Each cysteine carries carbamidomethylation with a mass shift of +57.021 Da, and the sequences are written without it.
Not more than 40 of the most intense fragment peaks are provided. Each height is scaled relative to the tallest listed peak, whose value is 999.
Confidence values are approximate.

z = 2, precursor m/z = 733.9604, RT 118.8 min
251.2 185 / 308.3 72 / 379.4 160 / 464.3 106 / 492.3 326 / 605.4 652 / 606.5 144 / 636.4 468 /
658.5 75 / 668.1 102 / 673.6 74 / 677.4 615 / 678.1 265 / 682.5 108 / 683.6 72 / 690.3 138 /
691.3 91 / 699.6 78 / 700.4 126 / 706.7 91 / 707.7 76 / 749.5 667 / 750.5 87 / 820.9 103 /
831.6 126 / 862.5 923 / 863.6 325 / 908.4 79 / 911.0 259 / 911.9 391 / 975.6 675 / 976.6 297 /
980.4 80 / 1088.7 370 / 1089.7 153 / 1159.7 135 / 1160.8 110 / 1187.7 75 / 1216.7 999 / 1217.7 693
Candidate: IHGALLILNELVR(+6.02)
Estimated confidence: 99%
Mods: a heavy SILAC label on R13; Elemental formula: C61[13C]6H117N19O17; Calculated mass: 1465.9076 Da; Share of listed intensity explained: 80%; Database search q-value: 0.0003; Observed mass: 1465.906 Da; Order not shown by the fragments: N9-L11, V12-R13
Fragment annotation: 636.4 -> y5, 749.5 -> y6 +L, 862.5 -> y7 +I, 975.6 -> y8 +L, 1088.7 -> y9 +L, 1159.7 -> y10 +A, 1216.7 -> y11 +G, 677.4 -> y12 2+ +H, 251.2 -> b2 +IH, 308.3 -> b3 +G, 379.4 -> b4 +A, 492.3 -> b5 +L, 605.4 -> b6 +L, 831.6 -> b8 +IL, 1187.7 -> b11 +NEL, 700.4 -> b7-H2O, 464.3 -> a5, 606.5 -> b6 13C, 750.5 -> y6 13C, 863.6 -> y7 13C, 976.6 -> y8 13C, 1089.7 -> y9 13C, 1160.8 -> y10 13C, 1217.7 -> y11 13C

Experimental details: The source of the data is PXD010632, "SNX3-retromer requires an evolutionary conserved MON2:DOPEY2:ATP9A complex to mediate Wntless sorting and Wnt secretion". Organism(s): Homo sapiens. The sample: strain: RPE-1; material: cell lysate; extract: GFP nanotrap immunoprecipitation; silac channels: GFP (light), GFP-SNX3 (medium), GFP-SNX12 (heavy). Cleaved with trypsin. Spectra from LTQ Orbitrap Velos, fragmentation method CID. The fragment scans are low resolution (about ±0.5 m/z).